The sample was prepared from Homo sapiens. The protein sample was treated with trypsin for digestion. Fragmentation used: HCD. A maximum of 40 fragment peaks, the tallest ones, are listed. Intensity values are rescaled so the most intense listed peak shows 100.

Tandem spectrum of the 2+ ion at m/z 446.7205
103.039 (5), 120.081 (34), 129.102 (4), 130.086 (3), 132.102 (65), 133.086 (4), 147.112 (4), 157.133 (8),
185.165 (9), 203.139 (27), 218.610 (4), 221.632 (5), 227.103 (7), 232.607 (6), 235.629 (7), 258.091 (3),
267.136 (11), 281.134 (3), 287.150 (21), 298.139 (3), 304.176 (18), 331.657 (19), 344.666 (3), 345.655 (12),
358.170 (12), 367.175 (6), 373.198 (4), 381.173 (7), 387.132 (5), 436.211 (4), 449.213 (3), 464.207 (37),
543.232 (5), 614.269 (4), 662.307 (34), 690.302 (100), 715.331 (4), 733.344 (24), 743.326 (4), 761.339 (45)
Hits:
* FRC(cam)PEAI (confidence 0.45)
* FRC(cam)PEAL (confidence 0.45)
Precursor neutral mass: 891.426 Da
Fragment ions (first sequence): Imm-F at 120.081 | y1 at 132.102 | y2 at 203.139 | int PE at 227.103 | int C(cam)P at 258.091 | b4++ at 281.134 | b2-NH3 at 287.150 | int PEA at 298.139 | b2 at 304.176 | b5++ at 345.655 | b6++ at 381.173 | int C(cam)PE at 387.132 | a3 at 436.211 | b3 at 464.207 | int RC(cam)PE at 543.232 | a5 at 662.307 | b5 at 690.302 | a6 at 733.344 | b6-H2O at 743.326 | b6 at 761.339